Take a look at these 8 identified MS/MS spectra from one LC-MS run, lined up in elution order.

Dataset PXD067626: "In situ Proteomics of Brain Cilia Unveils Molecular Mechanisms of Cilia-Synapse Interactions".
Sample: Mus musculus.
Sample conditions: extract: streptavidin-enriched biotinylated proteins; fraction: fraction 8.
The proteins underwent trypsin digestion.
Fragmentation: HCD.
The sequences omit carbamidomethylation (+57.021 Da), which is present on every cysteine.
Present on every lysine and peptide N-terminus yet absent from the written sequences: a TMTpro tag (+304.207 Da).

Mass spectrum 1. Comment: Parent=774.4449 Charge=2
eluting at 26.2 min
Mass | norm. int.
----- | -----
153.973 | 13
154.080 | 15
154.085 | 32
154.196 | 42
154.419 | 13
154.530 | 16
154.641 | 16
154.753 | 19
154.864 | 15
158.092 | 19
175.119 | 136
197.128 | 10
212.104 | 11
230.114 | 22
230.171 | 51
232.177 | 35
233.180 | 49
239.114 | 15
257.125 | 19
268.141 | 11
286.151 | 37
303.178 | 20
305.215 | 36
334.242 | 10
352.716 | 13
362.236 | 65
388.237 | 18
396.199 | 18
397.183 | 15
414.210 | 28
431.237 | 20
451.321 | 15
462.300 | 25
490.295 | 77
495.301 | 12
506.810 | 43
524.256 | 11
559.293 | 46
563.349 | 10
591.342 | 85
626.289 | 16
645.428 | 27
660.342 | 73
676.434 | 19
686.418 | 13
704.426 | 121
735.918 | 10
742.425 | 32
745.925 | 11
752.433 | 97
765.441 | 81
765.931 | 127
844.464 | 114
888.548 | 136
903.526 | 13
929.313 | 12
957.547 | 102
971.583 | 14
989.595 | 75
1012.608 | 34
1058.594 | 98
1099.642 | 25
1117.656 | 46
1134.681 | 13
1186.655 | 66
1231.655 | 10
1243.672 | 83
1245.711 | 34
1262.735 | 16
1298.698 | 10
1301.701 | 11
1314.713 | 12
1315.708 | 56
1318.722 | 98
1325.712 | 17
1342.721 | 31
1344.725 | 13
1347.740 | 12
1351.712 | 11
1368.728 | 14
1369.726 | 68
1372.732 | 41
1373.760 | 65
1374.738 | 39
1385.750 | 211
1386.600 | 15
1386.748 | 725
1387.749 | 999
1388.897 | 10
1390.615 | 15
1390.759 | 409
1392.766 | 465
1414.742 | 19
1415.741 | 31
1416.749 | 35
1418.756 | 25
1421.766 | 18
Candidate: GQTLALTQQQR, probability 99%
Formula: C59[13C]7H115N19[15N]2O21
Precursor mass error: +0.0 ppm
Order taken from the database: A5-L6
Assignments: y(1) (175.119), b(6) (888.548), p-NH3++ (765.931), b(4) (704.426), y(7) (844.464), y(8) (957.547), y(9) (1058.594), b(3) (591.342), p-H2O++ (765.441), b(2) (490.295), b(7) (989.595), y(5) (660.342), y(10) (1186.655), b(10) (1373.760), b(1) (362.236), b(8) (1117.656), y(4) (559.293), y(2)-NH3 (286.151), cleaved tag (305.215), b(9) (1245.711), y(3)-NH3 (414.210), b(8)-H2O (1099.642), a(2) (462.300), y(2) (303.178), y(3) (431.237), a(4) (676.434), y(1)-NH3 (158.092), b(7)-H2O (971.583), b(4)-H2O (686.418), a(1) (334.242), a(3) (563.349)

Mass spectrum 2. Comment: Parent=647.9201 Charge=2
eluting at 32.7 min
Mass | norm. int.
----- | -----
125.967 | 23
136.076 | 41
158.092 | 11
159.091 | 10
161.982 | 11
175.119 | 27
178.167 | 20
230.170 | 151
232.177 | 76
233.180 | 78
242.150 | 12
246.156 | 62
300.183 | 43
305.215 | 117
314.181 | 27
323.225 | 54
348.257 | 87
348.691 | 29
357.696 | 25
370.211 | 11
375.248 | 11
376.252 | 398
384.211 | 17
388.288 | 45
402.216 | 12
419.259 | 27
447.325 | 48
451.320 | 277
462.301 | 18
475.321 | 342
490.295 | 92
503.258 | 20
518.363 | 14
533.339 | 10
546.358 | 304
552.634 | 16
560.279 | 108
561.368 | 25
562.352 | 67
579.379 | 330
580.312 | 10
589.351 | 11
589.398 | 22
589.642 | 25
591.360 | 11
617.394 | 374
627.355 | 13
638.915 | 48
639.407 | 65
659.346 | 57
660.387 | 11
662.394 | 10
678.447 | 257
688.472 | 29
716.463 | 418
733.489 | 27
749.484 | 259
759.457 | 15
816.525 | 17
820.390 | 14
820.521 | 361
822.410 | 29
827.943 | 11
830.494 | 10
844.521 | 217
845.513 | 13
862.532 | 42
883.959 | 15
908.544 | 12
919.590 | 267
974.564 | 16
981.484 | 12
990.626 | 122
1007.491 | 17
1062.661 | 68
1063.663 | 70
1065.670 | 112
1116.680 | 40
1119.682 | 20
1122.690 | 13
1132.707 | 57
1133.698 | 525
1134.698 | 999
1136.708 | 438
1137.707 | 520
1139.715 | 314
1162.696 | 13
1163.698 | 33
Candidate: AVAAVQK, probability 98%
Formula: C46[13C]14H105N11[15N]4O15
Precursor mass error: -0.7 ppm
Order taken from the database: none
Assignments: b(5) (716.463), b(1) (376.252), b(4) (617.394), y(5) (820.521), b(2) (475.321), y(2) (579.379), b(3) (546.358), y(1) (451.320), y(6) (919.590), y(4) (749.484), y(3) (678.447), b(6) (844.521), cleaved tag (305.215), a(1) (348.257), y(2)-NH3 (562.352), p-NH3++ (639.407), a(2) (447.325), p-H2O++ (638.915), a(5) (688.472), y(2)-H2O (561.368), a(4) (589.398), a(6) (816.525), a(3) (518.363), internal VAA (242.150), internal AAVQ (370.211), y(4)++ (375.248)

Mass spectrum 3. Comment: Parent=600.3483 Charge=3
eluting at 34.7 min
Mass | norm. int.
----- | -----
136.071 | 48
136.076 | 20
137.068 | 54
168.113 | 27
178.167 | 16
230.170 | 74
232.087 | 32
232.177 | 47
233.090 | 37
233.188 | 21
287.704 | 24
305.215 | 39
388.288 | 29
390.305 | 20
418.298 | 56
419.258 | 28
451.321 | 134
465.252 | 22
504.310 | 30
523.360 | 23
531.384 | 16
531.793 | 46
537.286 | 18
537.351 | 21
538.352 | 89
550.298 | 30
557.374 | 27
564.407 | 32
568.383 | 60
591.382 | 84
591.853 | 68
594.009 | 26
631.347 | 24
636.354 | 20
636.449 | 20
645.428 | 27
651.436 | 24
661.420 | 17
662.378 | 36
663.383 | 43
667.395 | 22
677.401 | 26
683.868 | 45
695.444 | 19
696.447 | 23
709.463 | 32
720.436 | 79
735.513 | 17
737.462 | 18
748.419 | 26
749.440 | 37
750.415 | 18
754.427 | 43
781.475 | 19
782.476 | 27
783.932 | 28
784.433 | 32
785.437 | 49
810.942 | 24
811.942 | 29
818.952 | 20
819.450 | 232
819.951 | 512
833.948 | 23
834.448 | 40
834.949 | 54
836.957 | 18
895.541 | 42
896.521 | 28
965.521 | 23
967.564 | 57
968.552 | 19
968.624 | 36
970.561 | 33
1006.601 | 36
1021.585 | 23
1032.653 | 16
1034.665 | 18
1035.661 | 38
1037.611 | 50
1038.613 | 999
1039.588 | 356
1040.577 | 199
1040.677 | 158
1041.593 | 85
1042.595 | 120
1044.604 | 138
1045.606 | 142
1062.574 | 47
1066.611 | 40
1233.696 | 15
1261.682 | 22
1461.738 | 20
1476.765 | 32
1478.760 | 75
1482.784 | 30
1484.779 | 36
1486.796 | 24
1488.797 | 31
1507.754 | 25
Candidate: LRYPPNSESK, probability 90%
Formula: C68[13C]14H133N17[15N]4O23
Precursor mass error: -0.2 ppm
Order taken from the database: P5-N6
Assignments: b(6) (1045.606), y(1) (451.321), y(2) (538.352), b(3)-NH3 (720.436), b(1) (418.298), y(7) (1062.574), y(7)++ (531.793), y(4) (754.427), cleaved tag (305.215), a(3) (709.463), b(2)-NH3 (557.374), b(2)++ (287.704), b(8)++ (631.347), y(6) (965.521), b(8) (1261.682), y(3) (667.395), imm Y (136.076), a(1) (390.305), b(3) (737.462), a(8) (1233.696)

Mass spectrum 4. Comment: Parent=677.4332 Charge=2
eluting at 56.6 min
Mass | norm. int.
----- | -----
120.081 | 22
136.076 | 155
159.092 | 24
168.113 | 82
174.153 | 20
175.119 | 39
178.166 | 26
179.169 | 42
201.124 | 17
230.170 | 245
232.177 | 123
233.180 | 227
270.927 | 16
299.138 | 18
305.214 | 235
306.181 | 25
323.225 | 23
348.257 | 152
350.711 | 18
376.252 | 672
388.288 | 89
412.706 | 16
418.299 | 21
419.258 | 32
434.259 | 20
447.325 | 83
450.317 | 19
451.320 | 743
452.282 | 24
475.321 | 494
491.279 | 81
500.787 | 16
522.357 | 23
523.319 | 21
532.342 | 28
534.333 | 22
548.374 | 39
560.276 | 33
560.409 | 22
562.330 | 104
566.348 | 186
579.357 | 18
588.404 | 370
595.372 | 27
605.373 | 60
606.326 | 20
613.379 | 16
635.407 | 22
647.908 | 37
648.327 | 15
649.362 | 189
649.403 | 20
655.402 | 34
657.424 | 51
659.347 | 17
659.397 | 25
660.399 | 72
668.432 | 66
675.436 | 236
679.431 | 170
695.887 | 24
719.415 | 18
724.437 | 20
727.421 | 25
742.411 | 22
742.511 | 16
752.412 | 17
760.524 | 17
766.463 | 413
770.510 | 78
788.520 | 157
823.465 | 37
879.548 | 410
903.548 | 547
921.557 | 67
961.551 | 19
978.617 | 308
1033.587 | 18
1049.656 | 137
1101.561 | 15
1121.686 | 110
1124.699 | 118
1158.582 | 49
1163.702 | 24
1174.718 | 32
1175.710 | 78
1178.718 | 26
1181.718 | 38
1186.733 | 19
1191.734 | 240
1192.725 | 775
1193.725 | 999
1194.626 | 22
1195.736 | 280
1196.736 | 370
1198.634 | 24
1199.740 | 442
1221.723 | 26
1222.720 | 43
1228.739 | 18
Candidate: AVLSLDK, probability 99%
Formula: C49[13C]14H110N10[15N]4O17
Precursor mass error: -0.4 ppm
Order taken from the database: none
Assignments: y(1) (451.320), b(1) (376.252), b(6) (903.548), b(2) (475.321), y(4) (766.463), y(5) (879.548), b(3) (588.404), y(6) (978.617), b(4) (675.436), cleaved tag (305.214), y(2) (566.348), y(3) (679.431), b(5) (788.520), a(1) (348.257), a(2) (447.325), b(5)-H2O (770.510), p-H2O++ (668.432), b(4)-H2O (657.424), a(3) (560.409), internal LS (201.124), a(5) (760.524)

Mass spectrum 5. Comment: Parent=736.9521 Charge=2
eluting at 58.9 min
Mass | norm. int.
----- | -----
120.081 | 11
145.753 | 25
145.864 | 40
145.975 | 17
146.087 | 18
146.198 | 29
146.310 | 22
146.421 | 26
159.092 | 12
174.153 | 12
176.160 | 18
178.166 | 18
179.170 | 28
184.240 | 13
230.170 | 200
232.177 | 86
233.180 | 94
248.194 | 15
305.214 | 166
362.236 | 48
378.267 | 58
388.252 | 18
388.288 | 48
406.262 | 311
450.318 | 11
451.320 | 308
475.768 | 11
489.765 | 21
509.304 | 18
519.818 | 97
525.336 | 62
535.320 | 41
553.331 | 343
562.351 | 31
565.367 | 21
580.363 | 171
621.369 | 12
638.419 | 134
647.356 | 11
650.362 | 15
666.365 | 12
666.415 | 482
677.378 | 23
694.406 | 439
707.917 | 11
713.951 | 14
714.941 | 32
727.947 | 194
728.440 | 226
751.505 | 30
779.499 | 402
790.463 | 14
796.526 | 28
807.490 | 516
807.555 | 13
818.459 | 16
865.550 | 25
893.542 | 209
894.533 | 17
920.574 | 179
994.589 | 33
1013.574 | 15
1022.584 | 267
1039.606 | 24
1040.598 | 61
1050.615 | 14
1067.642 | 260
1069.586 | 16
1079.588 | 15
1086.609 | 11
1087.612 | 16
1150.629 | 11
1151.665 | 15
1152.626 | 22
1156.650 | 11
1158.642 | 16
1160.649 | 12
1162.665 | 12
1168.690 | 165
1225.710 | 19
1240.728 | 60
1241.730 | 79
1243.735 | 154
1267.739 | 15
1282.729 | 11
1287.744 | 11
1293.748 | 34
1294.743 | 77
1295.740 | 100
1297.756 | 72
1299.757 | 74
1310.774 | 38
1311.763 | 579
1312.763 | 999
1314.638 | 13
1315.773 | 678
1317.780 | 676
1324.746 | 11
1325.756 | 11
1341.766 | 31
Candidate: TFILNEK, probability 99%
Formula: C56[13C]14H115N11[15N]4O18
Precursor mass error: +0.1 ppm
Order taken from the database: none
Assignments: y(4) (807.490), b(3) (666.415), y(3) (694.406), b(4) (779.499), b(2) (553.331), b(1) (406.262), y(1) (451.320), b(6) (1022.584), y(6) (1067.642), p-NH3++ (728.440), b(5) (893.542), p-H2O++ (727.947), y(5) (920.574), y(2) (580.363), cleaved tag (305.214), a(3) (638.419), a(2) (525.336), a(1) (378.267), b(2)-H2O (535.320), a(6) (994.589), y(2)-H2O (562.351), a(4) (751.505), a(5) (865.550), y(3)-NH3 (677.378), y(6)-NH3 (1050.615), y(4)-NH3 (790.463), imm F (120.081)

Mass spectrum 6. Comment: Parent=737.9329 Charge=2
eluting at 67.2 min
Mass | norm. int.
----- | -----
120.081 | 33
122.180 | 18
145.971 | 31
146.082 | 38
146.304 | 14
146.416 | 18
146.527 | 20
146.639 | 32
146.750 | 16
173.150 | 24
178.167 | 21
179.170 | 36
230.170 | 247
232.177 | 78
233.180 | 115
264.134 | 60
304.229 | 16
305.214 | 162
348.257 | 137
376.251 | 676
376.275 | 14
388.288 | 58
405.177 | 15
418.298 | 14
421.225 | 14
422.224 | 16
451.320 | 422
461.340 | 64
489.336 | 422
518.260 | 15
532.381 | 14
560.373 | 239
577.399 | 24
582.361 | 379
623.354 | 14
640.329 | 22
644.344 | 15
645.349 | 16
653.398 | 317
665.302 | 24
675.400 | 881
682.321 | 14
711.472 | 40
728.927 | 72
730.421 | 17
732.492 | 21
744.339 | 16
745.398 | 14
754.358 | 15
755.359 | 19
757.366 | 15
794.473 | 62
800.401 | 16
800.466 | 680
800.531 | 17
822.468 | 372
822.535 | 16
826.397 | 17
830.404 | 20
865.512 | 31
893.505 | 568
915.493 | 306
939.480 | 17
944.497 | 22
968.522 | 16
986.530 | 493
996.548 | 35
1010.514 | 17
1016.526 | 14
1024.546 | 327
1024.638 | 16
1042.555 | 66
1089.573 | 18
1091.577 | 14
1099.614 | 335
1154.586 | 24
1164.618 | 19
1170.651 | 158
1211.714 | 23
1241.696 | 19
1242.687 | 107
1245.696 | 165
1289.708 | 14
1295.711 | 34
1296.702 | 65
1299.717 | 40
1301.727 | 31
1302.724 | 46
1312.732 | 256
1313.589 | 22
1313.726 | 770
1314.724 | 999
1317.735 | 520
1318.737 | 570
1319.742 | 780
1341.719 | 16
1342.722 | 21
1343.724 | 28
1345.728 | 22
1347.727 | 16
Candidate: AIADFAMK, probability 99%
Formula: C55[13C]14H113N11[15N]4O17S
Precursor mass error: +0.1 ppm
Order taken from the database: none
Assignments: b(4) (675.400), y(4) (800.466), b(1) (376.251), b(6) (893.505), y(6) (986.530), y(1) (451.320), b(2) (489.336), y(2) (582.361), b(5) (822.468), y(7) (1099.614), b(7) (1024.546), y(3) (653.398), y(5) (915.493), b(3) (560.373), cleaved tag (305.214), a(1) (348.257), p-H2O++ (728.927), a(2) (461.340), a(5) (794.473), a(7) (996.548), imm F (120.081), a(6) (865.512), y(6)-H2O (968.522), internal ADFA (405.177), a(3) (532.381)

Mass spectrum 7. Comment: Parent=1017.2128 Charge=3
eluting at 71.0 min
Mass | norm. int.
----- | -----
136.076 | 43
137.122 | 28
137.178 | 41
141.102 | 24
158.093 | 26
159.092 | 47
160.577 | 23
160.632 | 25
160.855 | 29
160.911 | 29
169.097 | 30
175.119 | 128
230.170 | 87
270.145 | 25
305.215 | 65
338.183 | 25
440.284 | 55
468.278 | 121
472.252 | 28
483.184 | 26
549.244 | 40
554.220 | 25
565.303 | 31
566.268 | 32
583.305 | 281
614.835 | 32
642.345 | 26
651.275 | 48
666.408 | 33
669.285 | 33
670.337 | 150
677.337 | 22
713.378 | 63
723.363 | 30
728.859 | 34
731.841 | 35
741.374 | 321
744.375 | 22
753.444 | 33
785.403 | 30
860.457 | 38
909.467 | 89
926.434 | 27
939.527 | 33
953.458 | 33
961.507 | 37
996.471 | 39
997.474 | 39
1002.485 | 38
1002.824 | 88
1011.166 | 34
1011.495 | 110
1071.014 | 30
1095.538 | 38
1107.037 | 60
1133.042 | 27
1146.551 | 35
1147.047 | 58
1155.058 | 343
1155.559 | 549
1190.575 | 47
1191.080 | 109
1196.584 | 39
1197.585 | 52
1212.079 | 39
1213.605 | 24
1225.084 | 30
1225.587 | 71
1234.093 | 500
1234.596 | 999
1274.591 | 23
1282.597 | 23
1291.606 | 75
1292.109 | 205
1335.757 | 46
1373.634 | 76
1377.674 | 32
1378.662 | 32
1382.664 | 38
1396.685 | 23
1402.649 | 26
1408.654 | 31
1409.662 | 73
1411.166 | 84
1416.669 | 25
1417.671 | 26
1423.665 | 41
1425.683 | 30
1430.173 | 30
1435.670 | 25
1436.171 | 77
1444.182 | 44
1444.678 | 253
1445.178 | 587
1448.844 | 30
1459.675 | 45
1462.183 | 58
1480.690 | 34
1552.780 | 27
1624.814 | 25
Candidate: AEHFATPAVGDSVQPSLVWSSQK, probability 90%
Formula: C125[13C]14H215N31[15N]4O41
Precursor mass error: -0.0 ppm
Order taken from the database: A1-H3, F4-A5, P7-A8, G10-S12, V13-Q14, P15-V18, S21-K23
Assignments: cleaved tag (305.215), imm W (159.092), y(9) (1335.757), b(5) (860.457), b(6) (961.507), y(3) (666.408), y(5) (939.527), y(4) (753.444), b(9)++ (614.835), b(8)++ (565.303), b(6)-H2O++ (472.252), b(3) (642.345), b(12)++ (744.375)

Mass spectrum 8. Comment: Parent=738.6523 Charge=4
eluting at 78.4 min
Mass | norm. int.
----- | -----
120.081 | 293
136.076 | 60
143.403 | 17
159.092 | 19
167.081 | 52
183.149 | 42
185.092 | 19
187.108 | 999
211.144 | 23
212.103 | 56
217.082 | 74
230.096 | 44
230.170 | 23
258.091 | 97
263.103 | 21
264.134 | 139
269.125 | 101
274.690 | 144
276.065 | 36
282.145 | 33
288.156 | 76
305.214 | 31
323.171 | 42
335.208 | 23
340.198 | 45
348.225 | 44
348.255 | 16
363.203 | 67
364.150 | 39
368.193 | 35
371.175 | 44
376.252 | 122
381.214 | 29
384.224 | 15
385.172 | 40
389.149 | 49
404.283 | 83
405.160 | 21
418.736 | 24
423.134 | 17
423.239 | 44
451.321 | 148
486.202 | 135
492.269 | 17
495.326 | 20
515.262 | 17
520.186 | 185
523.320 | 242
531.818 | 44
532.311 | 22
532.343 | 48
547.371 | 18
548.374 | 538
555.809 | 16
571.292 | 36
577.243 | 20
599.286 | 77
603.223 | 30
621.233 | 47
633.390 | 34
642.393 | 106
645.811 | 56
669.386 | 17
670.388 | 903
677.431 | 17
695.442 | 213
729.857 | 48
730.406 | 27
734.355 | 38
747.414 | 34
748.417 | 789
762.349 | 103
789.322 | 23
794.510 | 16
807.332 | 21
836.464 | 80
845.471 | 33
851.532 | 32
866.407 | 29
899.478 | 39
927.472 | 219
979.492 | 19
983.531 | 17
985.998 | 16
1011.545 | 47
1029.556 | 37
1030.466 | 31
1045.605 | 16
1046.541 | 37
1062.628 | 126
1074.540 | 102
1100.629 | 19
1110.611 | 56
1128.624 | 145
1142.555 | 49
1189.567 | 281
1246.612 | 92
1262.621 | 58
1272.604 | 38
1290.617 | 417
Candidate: VQTDPPSVPICDLYPNGVFPK, probability 99%
Formula: C123[13C]14H213N27[15N]4O38S
Precursor mass error: +1.4 ppm
Order taken from the database: P6-S7, P9-Y14, P15-N16
Assignments: b(4) (748.417), y(2) (548.374), imm F (120.081), y(3) (695.442), y(1) (451.321), b(8) (1128.624), y(2)++ (274.690), internal PPS-H2O (264.134), internal PICD (486.202), y(7) (1062.628), internal PICDLY (762.349), internal PNG (269.125), b(1) (404.283), internal PICDL (599.286), imm Y (136.076), b(8)-H2O (1110.611), internal ICD (389.149), b(2) (532.343), b(7)-H2O (1011.545), y(3)++ (348.225), y(7)++ (531.818), internal PIC (371.175), b(7) (1029.556), internal PNGV (368.193), b(3) (633.390), b(5) (845.471), internal PPS (282.145), y(5) (851.532), cleaved tag (305.214), internal PPSV (381.214), b(4)-H2O (730.406), a(8) (1100.629), internal PNGVF (515.262), y(3)-H2O (677.431), y(4) (794.510), y(7)-NH3 (1045.605)